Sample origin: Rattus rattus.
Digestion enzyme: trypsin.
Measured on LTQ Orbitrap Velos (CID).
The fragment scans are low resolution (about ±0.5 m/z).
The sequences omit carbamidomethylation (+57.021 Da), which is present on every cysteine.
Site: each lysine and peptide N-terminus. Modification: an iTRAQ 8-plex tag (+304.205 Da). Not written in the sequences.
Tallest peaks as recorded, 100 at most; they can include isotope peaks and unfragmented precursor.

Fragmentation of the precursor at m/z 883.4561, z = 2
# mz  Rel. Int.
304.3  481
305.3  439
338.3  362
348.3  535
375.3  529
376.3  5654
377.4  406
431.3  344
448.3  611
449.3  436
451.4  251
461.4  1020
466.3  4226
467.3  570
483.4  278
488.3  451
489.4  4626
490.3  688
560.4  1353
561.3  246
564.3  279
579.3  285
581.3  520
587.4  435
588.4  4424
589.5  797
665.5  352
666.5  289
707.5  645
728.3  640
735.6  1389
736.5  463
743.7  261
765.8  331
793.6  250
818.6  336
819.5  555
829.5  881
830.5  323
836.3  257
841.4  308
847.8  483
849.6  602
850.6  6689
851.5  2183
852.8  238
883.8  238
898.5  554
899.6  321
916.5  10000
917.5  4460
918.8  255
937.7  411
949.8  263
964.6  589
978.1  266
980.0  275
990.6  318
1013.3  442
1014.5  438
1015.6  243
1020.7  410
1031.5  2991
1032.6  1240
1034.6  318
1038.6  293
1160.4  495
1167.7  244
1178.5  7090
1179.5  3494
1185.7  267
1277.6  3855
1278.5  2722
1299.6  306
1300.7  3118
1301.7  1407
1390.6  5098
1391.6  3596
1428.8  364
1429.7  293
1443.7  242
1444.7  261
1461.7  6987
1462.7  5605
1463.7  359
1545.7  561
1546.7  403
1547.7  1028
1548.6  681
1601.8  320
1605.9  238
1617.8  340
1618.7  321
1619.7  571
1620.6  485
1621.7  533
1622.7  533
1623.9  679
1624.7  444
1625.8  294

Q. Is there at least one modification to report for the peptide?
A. No, none to report.

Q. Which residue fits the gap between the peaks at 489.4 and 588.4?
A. Difference 99.0, in line with valine (V) (residue mass 99.1).

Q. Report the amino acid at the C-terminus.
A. R (arginine).

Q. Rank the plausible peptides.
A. ALVFDSTFDQYR
Estimated probability: 99%

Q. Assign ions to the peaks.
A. 338.3 [y2+]; 348.3 [a1+]; 376.3 [b1+]; 377.4 [b1+ isotope]; 448.3 [y3-H2O+]; 461.4 [a2+]; 466.3 [y3+]; 467.3 [y3+ isotope]; 489.4 [b2+]; 490.3 [b2+ isotope]; 560.4 [a3+]; 564.3 [y4-NH3+]; 581.3 [y4+]; 588.4 [b3+]; 589.5 [b3+ isotope]; 707.5 [a4+]; 728.3 [y5+]; 735.6 [b4+]; 736.5 [b4+ isotope]; 829.5 [y6+]; 830.5 [y6+ isotope]; 850.6 [b5+]; 851.5 [b5+ isotope]; 898.5 [y7-H2O+]; 899.6 [y7-H2O+ isotope]; 916.5 [y7+]; 917.5 [y7+ isotope]; 937.7 [b6+]; 1031.5 [y8+]; 1032.6 [y8+ isotope]; 1038.6 [b7+]; 1167.7 [b8-H2O+]; 1178.5 [y9+]; 1179.5 [y9+ isotope]; 1185.7 [b8+]; 1277.6 [y10+]; 1278.5 [y10+ isotope]; 1300.7 [b9+]; 1301.7 [b9+ isotope]; 1390.6 [y11+]; 1391.6 [y11+ isotope]; 1428.8 [b10+]; 1429.7 [b10+ isotope]